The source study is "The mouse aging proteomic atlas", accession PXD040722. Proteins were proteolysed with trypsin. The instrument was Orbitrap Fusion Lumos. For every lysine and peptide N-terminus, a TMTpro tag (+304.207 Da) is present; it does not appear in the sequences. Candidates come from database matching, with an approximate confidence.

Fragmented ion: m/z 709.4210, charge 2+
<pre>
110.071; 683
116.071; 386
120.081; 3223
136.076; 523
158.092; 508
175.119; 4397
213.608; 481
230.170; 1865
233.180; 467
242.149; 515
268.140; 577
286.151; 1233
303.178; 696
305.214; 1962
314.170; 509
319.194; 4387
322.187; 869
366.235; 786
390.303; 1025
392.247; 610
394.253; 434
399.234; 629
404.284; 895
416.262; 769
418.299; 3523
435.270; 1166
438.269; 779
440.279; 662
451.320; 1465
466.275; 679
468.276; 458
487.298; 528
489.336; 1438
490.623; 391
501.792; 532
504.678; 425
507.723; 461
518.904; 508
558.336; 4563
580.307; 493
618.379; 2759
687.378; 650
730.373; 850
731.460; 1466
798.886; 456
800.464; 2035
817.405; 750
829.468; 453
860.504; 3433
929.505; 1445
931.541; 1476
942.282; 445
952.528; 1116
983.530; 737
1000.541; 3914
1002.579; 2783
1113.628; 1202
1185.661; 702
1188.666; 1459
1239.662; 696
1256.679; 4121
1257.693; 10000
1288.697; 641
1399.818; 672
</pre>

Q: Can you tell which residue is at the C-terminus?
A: Arginine (R).

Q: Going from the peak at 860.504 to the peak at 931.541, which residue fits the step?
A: The gap equals 71.037 and corresponds to alanine (A), which has a residue mass of 71.037.

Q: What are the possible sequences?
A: LAELEAALQR (firm)

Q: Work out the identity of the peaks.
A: y1-NH3 (158.092), y1 (175.119), internal-LQ (242.149), y2-NH3 (286.151), y2 (303.178), intact tag (305.214), internal-AEL (314.170), a1 (390.303), y3-NH3 (399.234), y3 (416.262), b1 (418.299), y4 (487.298), b2 (489.336), y5 (558.336), b3 (618.379), y6 (687.378), b4 (731.460), y7 (800.464), b5 (860.504), y8 (929.505), b6 (931.541), y9 (1000.541), b7 (1002.579)

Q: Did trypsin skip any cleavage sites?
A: Missed cleavages: none.

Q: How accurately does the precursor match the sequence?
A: Theory gives m/z 709.4203; the error is then +0.9 ppm.